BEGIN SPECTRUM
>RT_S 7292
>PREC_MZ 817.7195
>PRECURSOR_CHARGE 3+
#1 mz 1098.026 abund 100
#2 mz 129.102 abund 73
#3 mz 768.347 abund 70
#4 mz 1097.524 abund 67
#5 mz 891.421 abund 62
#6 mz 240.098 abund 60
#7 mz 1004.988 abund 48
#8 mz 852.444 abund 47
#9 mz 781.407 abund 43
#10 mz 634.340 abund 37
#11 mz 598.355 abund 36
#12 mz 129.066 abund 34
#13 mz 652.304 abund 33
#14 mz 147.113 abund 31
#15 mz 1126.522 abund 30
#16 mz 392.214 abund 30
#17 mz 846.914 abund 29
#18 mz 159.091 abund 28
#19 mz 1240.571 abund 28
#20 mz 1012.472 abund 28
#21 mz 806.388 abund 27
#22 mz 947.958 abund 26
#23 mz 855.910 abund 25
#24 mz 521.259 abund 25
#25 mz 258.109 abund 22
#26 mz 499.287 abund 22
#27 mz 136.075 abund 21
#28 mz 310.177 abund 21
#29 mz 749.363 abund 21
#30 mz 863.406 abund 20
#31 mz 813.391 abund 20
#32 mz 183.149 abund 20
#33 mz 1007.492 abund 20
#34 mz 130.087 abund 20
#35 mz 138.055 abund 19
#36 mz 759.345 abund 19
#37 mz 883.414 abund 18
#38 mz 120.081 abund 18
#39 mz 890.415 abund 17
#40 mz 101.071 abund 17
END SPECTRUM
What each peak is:
147.113,y1
392.214,y4
521.259,y5
634.340,y6
781.407,y7
852.444,y8
1012.472,y9
1126.522,y10
1240.571,y11
855.910,y14(2+)
891.421,y15(2+)
947.958,y16(2+)
1004.988,y17(2+)
1097.524,y19(2+)
258.109,b2
129.102,y1-H2O
130.087,y1-NH3
240.098,b2-H2O
652.304,b6-H2O
1007.492,b9-H2O
101.071,immonium Q
120.081,immonium F
159.091,immonium W
1098.026,y19(2+) isotope
Call: EQGQNLARQWNNC[Carbamidomethyl]AFLESSAK (99%)
Modified residues: carbamidomethylation on C13; Error: -1.2 ppm; Intensity explained: 69%; Measured neutral mass: 2450.137 Da; Order taken from the database: E1-Q2, G3-Q4, R8-W10, S18-A20

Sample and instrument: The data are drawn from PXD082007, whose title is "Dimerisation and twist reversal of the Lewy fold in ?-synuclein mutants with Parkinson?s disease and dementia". Sampled organism(s): Homo sapiens. Sarkosyl-insoluble pellets dissolved in hexafluoroisopropanol, dried, reduced/alkylated in urea, digested with Lys-C then trypsin, desalted on C18/Poros R3 stage tips; label-free LC-MS/MS on Q Exactive Plus Orbitrap. Experimental condition: material: brain; extract: sarkosyl-insoluble fraction; clinical group: Parkinson's disease; method: label-free LC-MS/MS, Q Exactive Plus. Digestion enzyme: trypsin. Fragmentation technique: HCD.